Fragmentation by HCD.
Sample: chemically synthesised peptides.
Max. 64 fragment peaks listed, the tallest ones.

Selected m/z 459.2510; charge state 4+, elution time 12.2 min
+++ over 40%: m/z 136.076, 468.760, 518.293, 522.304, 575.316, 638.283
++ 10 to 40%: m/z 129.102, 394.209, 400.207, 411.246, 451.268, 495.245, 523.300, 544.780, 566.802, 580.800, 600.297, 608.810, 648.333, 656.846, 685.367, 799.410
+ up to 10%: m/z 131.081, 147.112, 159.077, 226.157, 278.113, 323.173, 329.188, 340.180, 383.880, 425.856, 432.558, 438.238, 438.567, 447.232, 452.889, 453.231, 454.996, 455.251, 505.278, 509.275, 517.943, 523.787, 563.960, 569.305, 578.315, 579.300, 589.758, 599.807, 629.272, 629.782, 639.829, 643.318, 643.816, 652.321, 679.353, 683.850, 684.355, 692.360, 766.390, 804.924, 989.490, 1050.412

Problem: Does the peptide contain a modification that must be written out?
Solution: Negative.

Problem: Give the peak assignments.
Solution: y(6)(2+) = 411.246, y(7)(2+) = 468.760, y(8)(2+) = 518.293, y(9)(2+) = 575.316, y(9)(3+) = 383.880, y(10)(2+) = 656.846, y(10)(3+) = 438.238, y(11)(2+) = 692.360, y(13)(3+) = 517.943, y(14)(2+) = 804.924, y(15)(3+) = 569.305, b(2) = 226.157, b(5) = 451.268, b(6) = 522.304, b(7) = 685.367, b(8) = 799.410, b(8)(2+) = 400.207, y(9)-NH3(2+) = 566.802, y(10)-NH3(2+) = 648.333, y(11)-NH3(2+) = 683.850, b(6)-NH3 = 505.278, parent-NH3(4+) = 454.996, internal YN = 278.113, internal PGPA = 323.173, internal PGPAA = 394.209, immonium Y = 136.076, parent-NH3(4+) M+1 = 455.251, y(11)-NH3(2+) M+1 = 684.355

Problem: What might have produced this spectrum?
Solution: KPGPAAYNVDQHRKPR
Confidence: near certain, 99%